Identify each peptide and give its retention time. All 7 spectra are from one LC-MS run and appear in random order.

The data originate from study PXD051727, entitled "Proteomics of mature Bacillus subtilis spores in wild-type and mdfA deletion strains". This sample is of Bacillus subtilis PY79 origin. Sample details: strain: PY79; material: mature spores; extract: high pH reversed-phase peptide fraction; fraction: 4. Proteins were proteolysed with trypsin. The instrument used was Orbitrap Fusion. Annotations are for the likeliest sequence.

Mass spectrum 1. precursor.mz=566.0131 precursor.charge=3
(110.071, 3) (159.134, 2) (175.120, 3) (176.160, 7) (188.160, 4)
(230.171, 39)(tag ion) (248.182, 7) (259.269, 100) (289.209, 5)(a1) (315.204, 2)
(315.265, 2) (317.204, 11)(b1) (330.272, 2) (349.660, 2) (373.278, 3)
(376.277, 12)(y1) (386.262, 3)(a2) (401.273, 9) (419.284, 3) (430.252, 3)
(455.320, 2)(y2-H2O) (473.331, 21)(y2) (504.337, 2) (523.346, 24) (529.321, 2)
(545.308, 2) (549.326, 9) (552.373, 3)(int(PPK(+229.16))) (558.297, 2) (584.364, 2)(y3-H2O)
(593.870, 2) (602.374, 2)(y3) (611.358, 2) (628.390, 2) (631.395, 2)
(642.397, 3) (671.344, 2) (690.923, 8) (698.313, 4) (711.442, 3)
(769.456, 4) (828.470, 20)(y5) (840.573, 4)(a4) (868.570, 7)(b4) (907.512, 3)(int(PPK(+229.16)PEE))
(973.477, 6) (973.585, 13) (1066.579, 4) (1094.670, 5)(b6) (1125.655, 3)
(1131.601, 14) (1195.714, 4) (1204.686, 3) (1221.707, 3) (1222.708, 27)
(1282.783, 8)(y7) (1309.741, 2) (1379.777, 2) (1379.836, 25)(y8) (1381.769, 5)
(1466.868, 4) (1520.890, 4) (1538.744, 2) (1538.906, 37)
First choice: (+229.16)-SPPK(+229.16)PEEPK(+229.16)
Conf.: firm
tR = 29.8 min

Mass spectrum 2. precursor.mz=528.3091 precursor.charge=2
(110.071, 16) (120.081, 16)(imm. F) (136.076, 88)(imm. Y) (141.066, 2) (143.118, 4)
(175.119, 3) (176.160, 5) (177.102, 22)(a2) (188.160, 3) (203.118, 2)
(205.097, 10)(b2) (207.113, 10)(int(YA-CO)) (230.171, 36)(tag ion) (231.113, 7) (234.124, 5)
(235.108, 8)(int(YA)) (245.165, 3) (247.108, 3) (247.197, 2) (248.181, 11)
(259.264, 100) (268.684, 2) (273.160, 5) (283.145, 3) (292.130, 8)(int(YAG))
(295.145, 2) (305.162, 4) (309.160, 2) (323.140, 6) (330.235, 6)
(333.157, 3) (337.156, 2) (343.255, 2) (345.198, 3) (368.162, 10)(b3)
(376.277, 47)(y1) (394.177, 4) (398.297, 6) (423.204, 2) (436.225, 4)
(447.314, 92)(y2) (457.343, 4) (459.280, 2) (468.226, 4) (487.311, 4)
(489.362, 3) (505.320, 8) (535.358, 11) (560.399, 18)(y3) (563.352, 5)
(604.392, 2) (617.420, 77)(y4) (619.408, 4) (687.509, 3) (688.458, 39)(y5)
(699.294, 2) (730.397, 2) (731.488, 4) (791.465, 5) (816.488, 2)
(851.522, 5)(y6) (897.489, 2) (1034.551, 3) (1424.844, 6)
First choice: GFYAGIAK(+229.16)
Conf.: firm
tR = 42.7 min

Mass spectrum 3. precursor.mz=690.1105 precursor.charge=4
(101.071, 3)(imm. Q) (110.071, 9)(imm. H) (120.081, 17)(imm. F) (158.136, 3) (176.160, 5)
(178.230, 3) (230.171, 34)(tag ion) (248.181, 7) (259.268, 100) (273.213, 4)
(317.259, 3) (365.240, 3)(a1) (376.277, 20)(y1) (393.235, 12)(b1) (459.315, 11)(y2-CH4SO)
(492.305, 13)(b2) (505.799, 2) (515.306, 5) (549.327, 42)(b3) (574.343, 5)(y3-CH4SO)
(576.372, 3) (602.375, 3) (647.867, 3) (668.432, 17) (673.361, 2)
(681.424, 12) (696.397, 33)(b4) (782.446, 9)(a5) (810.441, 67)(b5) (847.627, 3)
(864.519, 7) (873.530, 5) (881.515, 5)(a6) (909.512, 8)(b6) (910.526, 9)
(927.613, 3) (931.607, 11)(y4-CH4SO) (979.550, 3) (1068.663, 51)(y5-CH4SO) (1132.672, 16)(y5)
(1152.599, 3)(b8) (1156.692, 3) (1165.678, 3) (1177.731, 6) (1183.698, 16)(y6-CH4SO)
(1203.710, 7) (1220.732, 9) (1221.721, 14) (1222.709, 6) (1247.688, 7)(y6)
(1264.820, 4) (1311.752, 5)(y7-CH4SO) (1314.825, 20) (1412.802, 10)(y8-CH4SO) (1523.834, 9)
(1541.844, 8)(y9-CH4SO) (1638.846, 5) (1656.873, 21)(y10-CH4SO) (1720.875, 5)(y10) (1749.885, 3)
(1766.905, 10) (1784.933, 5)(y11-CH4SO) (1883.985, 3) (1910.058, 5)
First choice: (+229.16)-YVGFNVQDETQN(+0.98)HK(+229.16)DM(+15.99)K(+229.16)
Conf.: good
tR = 46.6 min

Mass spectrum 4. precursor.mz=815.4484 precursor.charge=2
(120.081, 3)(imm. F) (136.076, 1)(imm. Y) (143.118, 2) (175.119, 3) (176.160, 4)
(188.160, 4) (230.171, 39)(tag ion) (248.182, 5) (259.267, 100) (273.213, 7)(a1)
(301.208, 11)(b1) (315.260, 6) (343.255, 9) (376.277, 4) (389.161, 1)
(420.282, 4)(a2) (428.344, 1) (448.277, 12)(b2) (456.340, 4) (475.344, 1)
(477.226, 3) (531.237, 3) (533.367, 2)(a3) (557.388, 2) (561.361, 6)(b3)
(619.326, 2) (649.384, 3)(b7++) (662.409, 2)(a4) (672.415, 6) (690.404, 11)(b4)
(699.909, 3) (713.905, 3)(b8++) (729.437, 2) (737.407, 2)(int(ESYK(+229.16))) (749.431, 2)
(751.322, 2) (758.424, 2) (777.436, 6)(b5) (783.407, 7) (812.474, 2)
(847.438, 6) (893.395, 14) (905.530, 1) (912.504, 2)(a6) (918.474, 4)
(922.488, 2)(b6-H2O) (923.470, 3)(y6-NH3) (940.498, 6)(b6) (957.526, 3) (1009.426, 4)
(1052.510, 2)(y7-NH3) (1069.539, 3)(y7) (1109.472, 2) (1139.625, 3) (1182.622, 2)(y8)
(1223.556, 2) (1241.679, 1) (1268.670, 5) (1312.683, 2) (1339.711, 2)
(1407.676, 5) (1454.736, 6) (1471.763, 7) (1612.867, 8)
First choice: (+229.16)-AFIESYK(+229.16)EAN
Conf.: firm
tR = 53.1 min

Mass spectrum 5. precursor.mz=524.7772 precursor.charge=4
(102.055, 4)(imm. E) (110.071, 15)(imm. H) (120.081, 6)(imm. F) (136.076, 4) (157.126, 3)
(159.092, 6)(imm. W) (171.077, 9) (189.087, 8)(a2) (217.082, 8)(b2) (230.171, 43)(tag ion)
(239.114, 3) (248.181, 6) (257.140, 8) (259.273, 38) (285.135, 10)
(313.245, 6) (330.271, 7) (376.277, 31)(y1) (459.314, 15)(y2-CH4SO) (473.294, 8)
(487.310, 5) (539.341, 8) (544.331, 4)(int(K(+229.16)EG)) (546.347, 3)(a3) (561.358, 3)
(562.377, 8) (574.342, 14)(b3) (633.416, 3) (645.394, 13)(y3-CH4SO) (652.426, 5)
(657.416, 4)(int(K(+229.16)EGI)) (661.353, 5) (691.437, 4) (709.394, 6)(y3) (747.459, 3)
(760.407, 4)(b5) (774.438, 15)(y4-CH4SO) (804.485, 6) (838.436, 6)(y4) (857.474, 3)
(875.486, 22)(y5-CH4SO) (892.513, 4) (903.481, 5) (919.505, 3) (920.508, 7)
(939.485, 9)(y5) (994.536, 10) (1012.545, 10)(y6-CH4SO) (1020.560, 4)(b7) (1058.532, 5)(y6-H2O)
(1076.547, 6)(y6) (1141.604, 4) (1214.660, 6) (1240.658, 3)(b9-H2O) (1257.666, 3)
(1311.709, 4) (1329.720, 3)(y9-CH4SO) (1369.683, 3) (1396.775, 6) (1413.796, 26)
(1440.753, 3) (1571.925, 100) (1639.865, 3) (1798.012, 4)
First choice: TDK(+229.16)EGIFHTEWM(+15.99)K(+229.16)
Conf.: good
Competing matches: TDK(+229.16)EGIFHTEW(+15.99)MK(+229.16) - speculative
tR = 51.3 min

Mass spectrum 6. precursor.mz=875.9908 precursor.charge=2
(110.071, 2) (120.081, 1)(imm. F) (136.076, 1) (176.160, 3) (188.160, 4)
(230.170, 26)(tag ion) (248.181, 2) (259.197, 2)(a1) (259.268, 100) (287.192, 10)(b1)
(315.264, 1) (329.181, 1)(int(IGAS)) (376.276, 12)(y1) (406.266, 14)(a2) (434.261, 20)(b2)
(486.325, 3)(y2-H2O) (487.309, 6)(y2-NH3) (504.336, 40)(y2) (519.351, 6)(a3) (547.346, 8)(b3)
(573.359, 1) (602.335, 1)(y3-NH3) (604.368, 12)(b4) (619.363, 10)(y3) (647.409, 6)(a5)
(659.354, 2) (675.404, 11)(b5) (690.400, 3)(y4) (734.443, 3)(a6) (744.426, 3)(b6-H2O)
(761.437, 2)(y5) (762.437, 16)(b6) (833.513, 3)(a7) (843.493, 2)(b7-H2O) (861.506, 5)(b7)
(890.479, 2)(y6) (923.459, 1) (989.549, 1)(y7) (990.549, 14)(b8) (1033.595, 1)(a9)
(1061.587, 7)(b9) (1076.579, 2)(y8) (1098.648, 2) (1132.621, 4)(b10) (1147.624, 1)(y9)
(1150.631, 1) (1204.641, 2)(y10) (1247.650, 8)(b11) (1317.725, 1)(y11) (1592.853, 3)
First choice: (+229.16)-GFIGASVEAAN(+0.98)QK(+229.16)
Conf.: firm
tR = 53.2 min

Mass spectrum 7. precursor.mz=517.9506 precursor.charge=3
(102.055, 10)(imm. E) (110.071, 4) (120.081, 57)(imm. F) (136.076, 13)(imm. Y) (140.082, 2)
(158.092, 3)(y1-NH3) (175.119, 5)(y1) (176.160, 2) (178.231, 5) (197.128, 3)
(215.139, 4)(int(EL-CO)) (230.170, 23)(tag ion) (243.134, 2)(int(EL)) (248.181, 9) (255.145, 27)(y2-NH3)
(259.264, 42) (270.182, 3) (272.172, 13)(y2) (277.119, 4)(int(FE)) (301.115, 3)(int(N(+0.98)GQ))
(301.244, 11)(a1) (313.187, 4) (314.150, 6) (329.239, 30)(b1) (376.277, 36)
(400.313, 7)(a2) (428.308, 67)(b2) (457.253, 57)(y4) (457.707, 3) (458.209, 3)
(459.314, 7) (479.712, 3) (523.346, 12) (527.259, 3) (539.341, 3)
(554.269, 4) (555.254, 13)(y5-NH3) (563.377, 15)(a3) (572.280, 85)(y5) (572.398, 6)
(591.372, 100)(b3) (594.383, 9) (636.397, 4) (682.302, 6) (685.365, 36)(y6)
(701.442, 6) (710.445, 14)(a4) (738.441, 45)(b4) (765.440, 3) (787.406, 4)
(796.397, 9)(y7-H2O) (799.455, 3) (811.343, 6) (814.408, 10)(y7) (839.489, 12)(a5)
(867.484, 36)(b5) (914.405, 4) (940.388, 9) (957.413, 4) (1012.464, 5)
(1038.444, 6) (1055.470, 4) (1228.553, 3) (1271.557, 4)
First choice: (+229.16)-VVYFELN(+0.98)GQPR
Conf.: firm
tR = 68.1 min